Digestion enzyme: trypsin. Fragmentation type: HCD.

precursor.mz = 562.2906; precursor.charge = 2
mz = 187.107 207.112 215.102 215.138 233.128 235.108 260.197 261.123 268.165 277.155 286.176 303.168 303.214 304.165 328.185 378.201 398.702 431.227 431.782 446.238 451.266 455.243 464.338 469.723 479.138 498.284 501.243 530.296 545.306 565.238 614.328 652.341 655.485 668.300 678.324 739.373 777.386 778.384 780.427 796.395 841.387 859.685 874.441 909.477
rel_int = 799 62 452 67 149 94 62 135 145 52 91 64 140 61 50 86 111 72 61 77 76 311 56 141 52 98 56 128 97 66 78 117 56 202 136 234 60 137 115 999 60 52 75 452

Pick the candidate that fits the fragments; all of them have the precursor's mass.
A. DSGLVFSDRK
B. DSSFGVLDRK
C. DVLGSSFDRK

Candidate C, DVLGSSFDRK.

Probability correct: 0.99
Assigned peaks: y_7 = 796.395, a_2 = 187.107, y_8 = 909.477, b_2 = 215.102, y_8++ = 455.243, y_6 = 739.373, y_2 = 303.214, y_7-H2O = 778.384, y_5 = 652.341, y_7++ = 398.702, internal-SF = 235.108, y_8-H2O++ = 446.238, internal-SF-CO = 207.112, b_3 = 328.185